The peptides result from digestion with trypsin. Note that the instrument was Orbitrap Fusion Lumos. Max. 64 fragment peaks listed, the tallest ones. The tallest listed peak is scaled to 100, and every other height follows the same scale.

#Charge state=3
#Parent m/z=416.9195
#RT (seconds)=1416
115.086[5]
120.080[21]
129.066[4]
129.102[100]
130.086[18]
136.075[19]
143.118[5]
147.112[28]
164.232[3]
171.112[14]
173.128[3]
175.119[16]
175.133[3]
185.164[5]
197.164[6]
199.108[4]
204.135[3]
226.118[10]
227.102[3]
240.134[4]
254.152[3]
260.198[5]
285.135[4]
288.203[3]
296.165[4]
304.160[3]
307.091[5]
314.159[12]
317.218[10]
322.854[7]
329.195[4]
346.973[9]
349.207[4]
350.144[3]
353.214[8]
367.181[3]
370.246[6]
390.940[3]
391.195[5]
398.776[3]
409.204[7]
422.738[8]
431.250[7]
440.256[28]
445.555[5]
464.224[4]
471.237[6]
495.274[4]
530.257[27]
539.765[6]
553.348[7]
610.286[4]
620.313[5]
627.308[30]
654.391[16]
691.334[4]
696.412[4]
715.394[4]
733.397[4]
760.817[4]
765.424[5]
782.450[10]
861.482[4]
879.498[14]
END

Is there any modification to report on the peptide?
No, none to report.

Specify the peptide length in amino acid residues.
12 residues.

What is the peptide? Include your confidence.
KLGAPQTHVGLK [0.99]

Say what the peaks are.
129.102 is y1-H2O, 130.086 is y1-NH3, 147.112 is y1, 226.118 is int GAP, 260.198 is y2, 317.218 is y3, 353.214 is b4-NH3, 370.246 is b4, 431.250 is y8-H2O++, 440.256 is y8++, 464.224 is int PQTH, 495.274 is b10++, 553.348 is y5, 620.313 is int PQTHVG, 654.391 is y6, 696.412 is b7, 765.424 is y7-NH3, 782.450 is y7, 861.482 is y8-H2O, 879.498 is y8

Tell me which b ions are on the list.
b4, b7 and b10.

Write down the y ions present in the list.
y1, y2, y3, y5, y6, y7 and y8.